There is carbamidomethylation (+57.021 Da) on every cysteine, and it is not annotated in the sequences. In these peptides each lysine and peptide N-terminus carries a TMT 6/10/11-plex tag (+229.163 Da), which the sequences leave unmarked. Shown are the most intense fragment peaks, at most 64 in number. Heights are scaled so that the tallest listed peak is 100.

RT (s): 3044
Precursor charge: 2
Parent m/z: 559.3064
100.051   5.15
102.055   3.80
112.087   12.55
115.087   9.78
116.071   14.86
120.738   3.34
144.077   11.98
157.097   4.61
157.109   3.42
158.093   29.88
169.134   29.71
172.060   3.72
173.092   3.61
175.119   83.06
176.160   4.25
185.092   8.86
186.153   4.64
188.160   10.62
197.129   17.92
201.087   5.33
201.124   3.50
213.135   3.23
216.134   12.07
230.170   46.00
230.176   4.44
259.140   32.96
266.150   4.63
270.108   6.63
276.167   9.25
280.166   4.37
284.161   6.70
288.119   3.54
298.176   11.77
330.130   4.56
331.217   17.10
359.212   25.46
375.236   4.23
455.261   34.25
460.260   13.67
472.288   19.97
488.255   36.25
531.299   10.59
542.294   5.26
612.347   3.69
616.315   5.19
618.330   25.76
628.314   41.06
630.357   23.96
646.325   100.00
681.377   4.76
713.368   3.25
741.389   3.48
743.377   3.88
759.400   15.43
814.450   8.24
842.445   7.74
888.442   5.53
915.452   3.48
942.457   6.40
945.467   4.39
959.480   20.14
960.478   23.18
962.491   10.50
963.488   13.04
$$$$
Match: EEASPVTR
Confidence in the match: confident
Modifications: only the fixed ones | Elemental formula: C44[13C]4H81N12[15N]O17 | Share of listed intensity explained: 79% | Bond coverage: 7 of 7 | From protein: Nucleosomal histone kinase 1 (ball, Q7KRY6) | Order taken from the database: none
Annotated peaks:
102.055 immonium E
112.087 immonium R-NH3
157.097 SP-CO internal
157.109 y(1)-H2O
158.093 y(1)-NH3
169.134 PV-CO internal
173.092 EA-CO internal
175.119 y(1)
185.092 SP internal
197.129 PV internal
201.087 EA internal
201.124 VT internal
230.170 tag ion
259.140 y(2)-NH3
266.150 SPV-H2O internal
270.108 EAS-H2O internal
276.167 y(2)
280.166 y(5)(2+)
284.161 SPV internal
288.119 EAS internal
298.176 PVT internal
331.217 a(1)
359.212 b(1)
375.236 y(3)
455.261 y(4)-NH3
460.260 a(2)
472.288 y(4)
488.255 b(2)
531.299 a(3)
542.294 y(5)-NH3
612.347 y(6)-H2O
618.330 a(4)
628.314 b(4)-H2O
630.357 y(6)
646.325 b(4)
741.389 y(7)-H2O
743.377 b(5)
759.400 y(7)
814.450 a(6)
842.445 b(6)

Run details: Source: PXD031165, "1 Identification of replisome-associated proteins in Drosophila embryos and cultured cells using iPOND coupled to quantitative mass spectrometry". Sample: Drosophila melanogaster. The digestion used trypsin. The technique used to fragment the peptides was HCD.